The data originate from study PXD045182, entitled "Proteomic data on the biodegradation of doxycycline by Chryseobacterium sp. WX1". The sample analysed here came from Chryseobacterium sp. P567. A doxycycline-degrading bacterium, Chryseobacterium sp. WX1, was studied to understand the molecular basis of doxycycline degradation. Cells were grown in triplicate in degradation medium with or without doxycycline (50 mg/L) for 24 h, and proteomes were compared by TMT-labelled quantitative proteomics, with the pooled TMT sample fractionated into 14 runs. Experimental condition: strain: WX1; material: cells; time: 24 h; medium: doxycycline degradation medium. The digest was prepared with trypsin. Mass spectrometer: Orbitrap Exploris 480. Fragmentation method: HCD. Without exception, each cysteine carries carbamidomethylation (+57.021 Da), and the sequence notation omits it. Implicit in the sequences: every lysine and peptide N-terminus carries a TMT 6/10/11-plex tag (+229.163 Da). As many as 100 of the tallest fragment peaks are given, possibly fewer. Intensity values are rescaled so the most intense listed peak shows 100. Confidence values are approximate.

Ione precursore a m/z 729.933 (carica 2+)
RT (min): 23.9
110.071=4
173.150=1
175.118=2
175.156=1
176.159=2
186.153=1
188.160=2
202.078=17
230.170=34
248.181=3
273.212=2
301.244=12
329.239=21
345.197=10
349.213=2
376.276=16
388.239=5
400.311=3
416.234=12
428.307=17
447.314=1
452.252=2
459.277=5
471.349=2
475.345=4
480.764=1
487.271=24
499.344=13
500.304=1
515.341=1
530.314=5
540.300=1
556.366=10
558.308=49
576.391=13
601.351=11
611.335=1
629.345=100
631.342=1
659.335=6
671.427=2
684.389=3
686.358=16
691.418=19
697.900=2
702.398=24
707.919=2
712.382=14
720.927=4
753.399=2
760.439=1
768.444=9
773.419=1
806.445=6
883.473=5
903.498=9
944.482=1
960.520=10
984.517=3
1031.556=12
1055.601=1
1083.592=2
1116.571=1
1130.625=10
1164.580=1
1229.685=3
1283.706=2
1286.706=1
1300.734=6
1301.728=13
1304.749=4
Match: VVAGPN[Deamidated]DTVK - secure, 99%
Explained intensity: 39%
Bonds covered: 9 of 9
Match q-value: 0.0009
Protein match: Chaperone protein DnaK (dnaK, A0A0N0ZVN3)
Position in protein: 91-100
Precursor neutral mass: 1457.851 Da
Residues whose order the peaks leave open: none
Peak annotations: {"whole tag": 230.170, "a1": 301.244, "b1": 329.239, "y1": 376.276, "a2": 400.311, "b2": 428.307, "y6++": 452.252, "a3": 471.349, "y2": 475.345, "y7++": 480.764, "b3": 499.344, "b4": 556.366, "y3": 576.391, "y4": 691.418, "p-H2O++": 720.927, "b6": 768.444, "y5": 806.445, "b7": 883.473, "y6": 903.498, "y7": 960.520, "b8": 984.517, "y8": 1031.556, "b9": 1083.592, "y9": 1130.625}